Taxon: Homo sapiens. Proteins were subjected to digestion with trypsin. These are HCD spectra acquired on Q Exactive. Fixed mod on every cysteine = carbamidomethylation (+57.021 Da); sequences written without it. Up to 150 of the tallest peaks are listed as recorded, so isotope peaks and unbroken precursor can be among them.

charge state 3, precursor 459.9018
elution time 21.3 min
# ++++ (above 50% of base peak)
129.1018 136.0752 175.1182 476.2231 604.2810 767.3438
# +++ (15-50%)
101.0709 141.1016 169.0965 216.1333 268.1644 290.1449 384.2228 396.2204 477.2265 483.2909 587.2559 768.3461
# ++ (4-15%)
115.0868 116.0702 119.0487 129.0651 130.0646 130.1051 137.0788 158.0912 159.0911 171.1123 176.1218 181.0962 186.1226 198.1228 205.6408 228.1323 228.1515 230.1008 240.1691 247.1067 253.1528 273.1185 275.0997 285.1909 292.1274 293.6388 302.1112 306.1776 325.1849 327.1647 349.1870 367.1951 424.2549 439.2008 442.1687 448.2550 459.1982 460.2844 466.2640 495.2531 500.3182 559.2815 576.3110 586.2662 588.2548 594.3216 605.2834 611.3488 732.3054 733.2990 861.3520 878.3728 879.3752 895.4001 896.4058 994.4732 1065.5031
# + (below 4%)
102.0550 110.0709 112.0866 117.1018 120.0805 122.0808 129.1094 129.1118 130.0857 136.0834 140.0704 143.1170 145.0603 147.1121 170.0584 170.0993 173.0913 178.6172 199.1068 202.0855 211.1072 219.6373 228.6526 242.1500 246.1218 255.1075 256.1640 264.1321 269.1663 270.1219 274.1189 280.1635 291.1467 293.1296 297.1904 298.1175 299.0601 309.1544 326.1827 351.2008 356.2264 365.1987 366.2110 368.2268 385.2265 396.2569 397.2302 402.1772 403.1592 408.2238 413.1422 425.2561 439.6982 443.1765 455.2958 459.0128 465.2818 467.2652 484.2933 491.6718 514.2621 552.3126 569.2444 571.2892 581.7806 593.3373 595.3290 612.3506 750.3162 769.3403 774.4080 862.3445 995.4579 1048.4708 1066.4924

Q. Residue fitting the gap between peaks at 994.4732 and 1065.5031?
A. The distance between the peaks is 71.0299, which fits the residue mass of alanine (A), 71.0371.

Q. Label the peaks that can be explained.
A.
y1 175.1182
y2 290.1449
y3 476.2231
y4 604.2810
y5 767.3438
y6 895.4001
y7 994.4732
y8 1065.5031
y9^2+ 581.7806
b2 216.1333
b4 384.2228
b5 483.2909
b5^2+ 242.1500
b6 611.3488
b6^2+ 306.1776
b7 774.4080
y1-NH3 158.0912
y2-NH3 273.1185
y3-NH3^2+ 230.1008
y4-H2O 586.2662
y4-NH3 587.2559
y4-H2O^2+ 293.6388
y5-NH3 750.3162
y6-NH3 878.3728
y6-H2O^2+ 439.2008
y8-NH3 1048.4708
b2-H2O 198.1228
b2-NH3 199.1068
b4-H2O 366.2110
b4-NH3 367.1951
b5-H2O 465.2818
b5-NH3 466.2640
b6-H2O 593.3373
b6-NH3 594.3216
a3 285.1909
a4 356.2264
a5 455.2958
internal PA-CO 141.1016
internal AV-CO 143.1170
internal PA 169.0965
internal AV 171.1123
internal VQ 228.1323
internal QY-CO 264.1321
internal PAV 268.1644
internal WD-CO 274.1189
internal QY 292.1274
internal KPA 297.1904
internal WD 302.1112
internal PAVQ 396.2204
internal KPAV 396.2569
internal PAVQY 559.2815
immonium Q 101.0709
immonium R-NH3 112.0866
immonium R 129.1118
immonium Y 136.0752
immonium W 159.0911
immonium Y iso1 137.0788
internal PA iso1 170.0993
y1 iso1 176.1218
internal PAV iso1 269.1663
y2 iso1 291.1467
internal QY iso1 293.1296
b4 iso1 385.2265
y6-H2O^2+ iso1 439.6982
b5-NH3 iso1 467.2652
y3 iso1 477.2265
b5 iso1 484.2933
y4-NH3 iso1 588.2548
b6-NH3 iso1 595.3290
y4 iso1 605.2834
b6 iso1 612.3506
y5 iso1 768.3461
y6-NH3 iso1 879.3752
y6 iso1 896.4058

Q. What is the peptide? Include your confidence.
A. SKPAVQYQWDR
Confidence in the match: 90%
Next best: KSPAVQYQWDR (10%)
The peaks leave doubt about the order of one residue pair.

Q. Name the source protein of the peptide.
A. Endothelial cell-selective adhesion molecule (ESAM, Q96AP7), residues 179 to 189.